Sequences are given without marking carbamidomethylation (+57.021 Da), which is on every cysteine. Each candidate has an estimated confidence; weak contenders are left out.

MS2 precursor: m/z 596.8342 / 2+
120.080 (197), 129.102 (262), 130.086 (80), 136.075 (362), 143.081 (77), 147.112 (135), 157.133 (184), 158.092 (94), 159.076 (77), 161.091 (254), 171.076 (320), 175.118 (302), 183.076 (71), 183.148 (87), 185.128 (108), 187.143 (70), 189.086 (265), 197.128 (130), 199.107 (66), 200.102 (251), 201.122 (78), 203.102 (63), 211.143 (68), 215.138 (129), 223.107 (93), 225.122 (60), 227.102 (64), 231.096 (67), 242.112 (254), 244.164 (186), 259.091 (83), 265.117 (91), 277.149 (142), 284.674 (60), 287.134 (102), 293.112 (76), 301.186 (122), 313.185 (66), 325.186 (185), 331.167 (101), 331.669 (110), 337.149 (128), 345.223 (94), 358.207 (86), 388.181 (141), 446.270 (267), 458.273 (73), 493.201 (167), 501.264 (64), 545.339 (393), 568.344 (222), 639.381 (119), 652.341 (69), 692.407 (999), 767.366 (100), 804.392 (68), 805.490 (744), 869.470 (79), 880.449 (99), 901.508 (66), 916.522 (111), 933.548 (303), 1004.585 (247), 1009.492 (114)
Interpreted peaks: 175.118 -> y1 +R, 345.223 -> y3 +GI, 446.270 -> y4 +T, 545.339 -> y5 +V, 692.407 -> y6 +F, 805.490 -> y7 +L, 933.548 -> y8 +Q, 1004.585 -> y9 +A, 189.086 -> b2 +TS, 388.181 -> b4 +AQ, 501.264 -> b5 +L, 158.092 -> y1-NH3, 916.522 -> y8-NH3, 458.273 -> y8-H2O 2+, 171.076 -> b2-H2O, 242.112 -> b3-H2O, 161.091 -> a2, 159.076 -> internal SA, 200.102 -> internal AQ, 201.122 -> internal VT, 287.134 -> internal SAQ, 313.185 -> internal AQL, 120.080 -> F immonium
Match: TSAQLFVTGIR
How sure: 0.99
Modified residues: none | Elemental formula: C53H89N15O16 | Theoretical neutral mass: 1191.6612 Da | Mass error: -6.1 ppm | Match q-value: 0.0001 | Source protein: Titin (Ttn, A2ASS6) | Protein's organism: Mus musculus | Observed mass: 1191.654 Da

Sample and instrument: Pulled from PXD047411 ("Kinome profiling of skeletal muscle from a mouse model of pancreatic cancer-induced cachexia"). The analysed material came from Mus musculus. Protein cleavage by trypsin. Mass spectrometer Q Exactive HF, fragmentation HCD.